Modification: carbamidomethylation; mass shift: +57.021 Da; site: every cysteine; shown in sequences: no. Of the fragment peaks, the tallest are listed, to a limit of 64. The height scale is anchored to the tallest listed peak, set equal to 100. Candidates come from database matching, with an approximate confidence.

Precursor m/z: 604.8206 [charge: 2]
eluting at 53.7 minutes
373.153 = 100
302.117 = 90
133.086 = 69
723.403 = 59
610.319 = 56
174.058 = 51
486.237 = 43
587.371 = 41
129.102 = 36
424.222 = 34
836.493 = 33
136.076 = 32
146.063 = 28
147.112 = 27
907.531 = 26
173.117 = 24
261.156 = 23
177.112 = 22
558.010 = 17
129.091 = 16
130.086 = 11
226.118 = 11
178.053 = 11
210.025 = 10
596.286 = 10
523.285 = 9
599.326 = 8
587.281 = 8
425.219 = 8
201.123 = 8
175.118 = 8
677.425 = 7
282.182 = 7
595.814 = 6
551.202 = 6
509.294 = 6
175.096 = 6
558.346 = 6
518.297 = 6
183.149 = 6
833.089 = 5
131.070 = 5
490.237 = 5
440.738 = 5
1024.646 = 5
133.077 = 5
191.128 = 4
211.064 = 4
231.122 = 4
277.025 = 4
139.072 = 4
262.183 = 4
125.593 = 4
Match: (ac)-MQALLSVYNK [near certain]
Formula: C54H89N13O16S; Calculated mass: 1207.6271 Da; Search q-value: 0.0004; Protein: Bifunctional purine biosynthesis protein purH (purH, Q86L14); Residues: 1-10; Taxon: Dictyostelium discoideum; Neutral mass: 1207.627 Da
Peaks accounted for: 147.112 -> y1; 261.156 -> y2; 424.222 -> y3; 523.285 -> y4; 610.319 -> y5; 723.403 -> y6; 836.493 -> y7; 907.531 -> y8; 518.297 -> y9^2; 174.058 -> b1; 302.117 -> b2; 373.153 -> b3; 486.237 -> b4; 599.326 -> b5; 129.102 -> y1-H2O; 130.086 -> y1-NH3; 509.294 -> y9-H2O^2; 146.063 -> a1; 595.814 -> precursor-H2O^2; 201.123 -> int LS; 136.076 -> immonium Y

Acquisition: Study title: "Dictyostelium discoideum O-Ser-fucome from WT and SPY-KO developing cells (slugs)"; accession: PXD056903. The specimen is from Dictyostelium discoideum. Recorded for this sample: strain: AX3; genotype: wild type; treatment: immunoprecipitation with anti-O-Ser-fucose antibody; extract: anti-FOS immunoprecipitate. Enzyme: trypsin. The mass spectrometer used was Q Exactive Plus, with HCD as the fragmentation method.